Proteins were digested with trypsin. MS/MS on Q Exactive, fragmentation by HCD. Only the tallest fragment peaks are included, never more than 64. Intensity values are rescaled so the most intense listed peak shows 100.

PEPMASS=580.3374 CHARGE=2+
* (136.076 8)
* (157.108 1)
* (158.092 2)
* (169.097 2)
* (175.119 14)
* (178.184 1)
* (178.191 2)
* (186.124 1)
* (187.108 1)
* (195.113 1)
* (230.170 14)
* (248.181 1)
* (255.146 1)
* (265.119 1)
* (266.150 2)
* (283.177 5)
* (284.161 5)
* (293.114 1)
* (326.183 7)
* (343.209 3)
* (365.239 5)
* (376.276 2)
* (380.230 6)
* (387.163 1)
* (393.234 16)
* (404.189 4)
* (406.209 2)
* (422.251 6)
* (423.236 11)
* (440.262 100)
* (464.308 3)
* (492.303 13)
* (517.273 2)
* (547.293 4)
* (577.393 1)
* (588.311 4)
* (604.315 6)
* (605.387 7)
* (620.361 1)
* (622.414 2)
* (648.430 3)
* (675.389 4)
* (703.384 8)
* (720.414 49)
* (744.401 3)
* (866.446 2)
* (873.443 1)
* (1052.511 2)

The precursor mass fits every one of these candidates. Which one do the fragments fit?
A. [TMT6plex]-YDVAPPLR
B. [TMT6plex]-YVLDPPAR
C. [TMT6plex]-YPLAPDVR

Choose B, [TMT6plex]-YVLDPPAR. How many b and y ions does each candidate match? 2 for A, 7 for B and 2 for C.

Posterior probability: 0.99
Matched peaks: 136.076 = imm Y; 157.108 = y1-H2O; 158.092 = y1-NH3; 169.097 = int(PA); 175.119 = y1; 195.113 = int(PP); 230.170 = intact tag; 266.150 = int(PPA); 326.183 = y3-NH3; 343.209 = y3; 365.239 = a1; 393.234 = b1; 422.251 = y4-H2O; 423.236 = y4-NH3; 440.262 = y4; 464.308 = a2; 492.303 = b2; 577.393 = a3; 605.387 = b3; 720.414 = b4